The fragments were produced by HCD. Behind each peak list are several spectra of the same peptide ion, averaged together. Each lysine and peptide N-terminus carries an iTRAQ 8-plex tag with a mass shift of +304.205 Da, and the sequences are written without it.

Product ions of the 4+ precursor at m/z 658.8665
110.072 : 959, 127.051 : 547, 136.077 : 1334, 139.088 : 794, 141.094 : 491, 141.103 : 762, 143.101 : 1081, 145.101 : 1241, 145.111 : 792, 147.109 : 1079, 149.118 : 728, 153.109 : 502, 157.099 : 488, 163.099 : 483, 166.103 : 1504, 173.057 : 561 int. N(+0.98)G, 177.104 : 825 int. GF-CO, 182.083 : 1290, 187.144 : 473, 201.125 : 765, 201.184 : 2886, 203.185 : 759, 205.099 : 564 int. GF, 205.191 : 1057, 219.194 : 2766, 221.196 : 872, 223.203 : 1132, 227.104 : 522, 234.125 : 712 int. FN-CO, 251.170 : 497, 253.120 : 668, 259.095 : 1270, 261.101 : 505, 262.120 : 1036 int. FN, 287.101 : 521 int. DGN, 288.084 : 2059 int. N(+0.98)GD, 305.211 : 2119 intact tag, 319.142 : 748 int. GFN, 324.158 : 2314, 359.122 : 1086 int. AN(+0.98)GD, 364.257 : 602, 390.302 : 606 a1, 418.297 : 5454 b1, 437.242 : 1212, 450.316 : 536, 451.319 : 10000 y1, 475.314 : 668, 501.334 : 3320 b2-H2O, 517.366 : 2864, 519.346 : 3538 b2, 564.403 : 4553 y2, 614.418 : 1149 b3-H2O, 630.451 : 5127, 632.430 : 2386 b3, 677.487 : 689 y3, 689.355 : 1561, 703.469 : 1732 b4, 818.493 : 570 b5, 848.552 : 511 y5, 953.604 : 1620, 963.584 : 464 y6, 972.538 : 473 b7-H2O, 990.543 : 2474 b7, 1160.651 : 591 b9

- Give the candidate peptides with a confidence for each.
  ITIAN(+0.98)GDIGFNFTDGNLIK (almost certain, 99%)

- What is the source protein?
  Uncharacterized protein YaiL (yaiL, P51024), residues 82 to 100.

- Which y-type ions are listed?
  y1, y2, y3, y5 and y6.

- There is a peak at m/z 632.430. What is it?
  At m/z 632.430: b3, corresponding to the first 3 residues (ITI), charge 1+.